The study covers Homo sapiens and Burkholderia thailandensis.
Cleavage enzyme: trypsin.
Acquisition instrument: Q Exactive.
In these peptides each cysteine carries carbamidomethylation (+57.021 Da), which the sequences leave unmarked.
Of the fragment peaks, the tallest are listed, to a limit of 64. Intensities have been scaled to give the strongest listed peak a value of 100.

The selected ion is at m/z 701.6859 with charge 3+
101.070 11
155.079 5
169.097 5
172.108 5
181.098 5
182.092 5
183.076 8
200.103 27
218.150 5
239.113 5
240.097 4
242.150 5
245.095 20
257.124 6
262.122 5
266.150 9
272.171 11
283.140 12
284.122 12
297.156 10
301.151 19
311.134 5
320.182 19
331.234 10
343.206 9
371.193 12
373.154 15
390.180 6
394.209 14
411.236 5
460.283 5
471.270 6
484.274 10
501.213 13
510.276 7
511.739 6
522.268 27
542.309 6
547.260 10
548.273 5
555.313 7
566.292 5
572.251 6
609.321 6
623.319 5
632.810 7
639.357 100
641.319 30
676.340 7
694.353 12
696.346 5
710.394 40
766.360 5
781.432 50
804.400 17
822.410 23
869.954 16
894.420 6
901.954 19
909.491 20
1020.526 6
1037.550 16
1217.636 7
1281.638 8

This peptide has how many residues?
Its length is 20 residues.

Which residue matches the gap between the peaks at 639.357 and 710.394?
The observed gap, 71.037, agrees with the residue mass of alanine (A), 71.037.

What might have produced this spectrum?
1) QATPPAQQPM(ox)QQAAPAQAPR (confidence 99%)

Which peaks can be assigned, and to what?
| m/z | ion |
|---|---|
| 101.070 | a1 |
| 169.097 | internal-PA |
| 172.108 | y3++ |
| 182.092 | b2-H2O |
| 183.076 | b2-NH3 |
| 200.103 | b2 |
| 245.095 | internal-PM(ox) |
| 257.124 | internal-QQ |
| 266.150 | internal-PPA |
| 272.171 | y2 |
| 283.140 | b3-H2O |
| 284.122 | b3-NH3 |
| 297.156 | internal-PAQ |
| 301.151 | b3 |
| 320.182 | y6++ |
| 343.206 | y3 |
| 373.154 | internal-QPM(ox) |
| 394.209 | internal-PPAQ |
| 471.270 | y4 |
| 501.213 | internal-QQPM(ox) |
| 522.268 | internal-PPAQQ |
| 542.309 | y5 |
| 566.292 | b6 |
| 572.251 | internal-PM(ox)QQA |
| 609.321 | y12-CH4SO++ |
| 632.810 | y12-NH3++ |
| 639.357 | y6 |
| 641.319 | y12++ |
| 676.340 | b7-H2O |
| 694.353 | b7 |
| 710.394 | y7 |
| 781.432 | y8 |
| 804.400 | b8-H2O |
| 822.410 | b8 |
| 869.954 | y17-CH4SO++ |
| 901.954 | y17++ |
| 909.491 | y9 |
| 1020.526 | y10-NH3 |
| 1037.550 | y10 |
| 1217.636 | y12-CH4SO |
| 1281.638 | y12 |

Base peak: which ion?
The peak at m/z 639.357 comes from y6, that is, the last 6 residues (PAQAPR), charge 1+.

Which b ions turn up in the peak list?
b2, b3, b6, b7 and b8.